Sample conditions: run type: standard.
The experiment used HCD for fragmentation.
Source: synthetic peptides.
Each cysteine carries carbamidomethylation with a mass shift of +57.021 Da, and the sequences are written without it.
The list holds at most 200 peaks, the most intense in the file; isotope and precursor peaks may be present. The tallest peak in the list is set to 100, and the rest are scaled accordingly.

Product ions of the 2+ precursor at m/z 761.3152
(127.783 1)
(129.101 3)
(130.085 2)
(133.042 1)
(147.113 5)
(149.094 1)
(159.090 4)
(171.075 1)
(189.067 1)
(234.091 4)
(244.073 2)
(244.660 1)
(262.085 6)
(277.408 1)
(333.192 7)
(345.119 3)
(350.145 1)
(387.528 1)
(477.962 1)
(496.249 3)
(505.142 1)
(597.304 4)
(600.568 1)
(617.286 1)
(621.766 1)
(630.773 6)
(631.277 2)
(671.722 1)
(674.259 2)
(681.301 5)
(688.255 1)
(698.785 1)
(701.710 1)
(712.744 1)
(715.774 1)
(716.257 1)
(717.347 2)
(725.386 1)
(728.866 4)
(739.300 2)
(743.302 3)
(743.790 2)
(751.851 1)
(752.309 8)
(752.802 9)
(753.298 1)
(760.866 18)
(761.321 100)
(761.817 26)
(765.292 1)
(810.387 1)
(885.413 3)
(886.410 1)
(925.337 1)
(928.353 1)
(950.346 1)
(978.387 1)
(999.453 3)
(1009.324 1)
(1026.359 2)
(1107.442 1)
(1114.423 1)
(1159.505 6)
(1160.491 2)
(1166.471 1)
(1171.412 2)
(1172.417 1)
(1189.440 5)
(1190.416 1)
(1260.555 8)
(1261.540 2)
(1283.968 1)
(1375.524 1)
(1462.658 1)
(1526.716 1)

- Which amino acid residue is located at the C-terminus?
  K, that is, lysine.

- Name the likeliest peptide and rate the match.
  CTTCNCKTYWK
Estimated probability: 0.99
Alternative assignments: nothing close

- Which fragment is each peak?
  147.113 [y1], 333.192 [y2], 496.249 [y3], 597.304 [y4], 725.386 [y5], 885.413 [y6], 999.453 [y7], 1159.505 [y8], 1260.555 [y9], 630.773 [y9^2+], 681.301 [y10^2+], 262.085 [b2], 925.337 [b7], 1026.359 [b8], 1189.440 [b9], 1375.524 [b10], 688.255 [b10^2+], 129.101 [y1-H2O], 130.085 [y1-NH3], 621.766 [y9-H2O^2+], 244.073 [b2-H2O], 345.119 [b3-H2O], 1171.412 [b9-H2O], 133.042 [a1], 234.091 [a2], 752.309 [precursor-H2O^2+], 752.802 [precursor-NH3^2+], 761.321 [precursor^2+], 159.090 [W immonium], 631.277 [y9^2+ iso1], 753.298 [precursor-NH3^2+ iso1], 761.817 [precursor^2+ iso1], 886.410 [y6 iso1], 1172.417 [b9-H2O iso1]

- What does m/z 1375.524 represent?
  The ion b10 gives the peak at m/z 1375.524; it corresponds to the first 10 residues (CTTCNCKTYW), charge 1+.

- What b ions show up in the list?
  b2, b7, b8, b9 and b10.

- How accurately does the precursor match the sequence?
  Taking 761.3178 as the calculated m/z, the error equals -3.4 ppm.

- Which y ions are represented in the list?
  y1, y2, y3, y4, y5, y6, y7, y8, y9 and y10.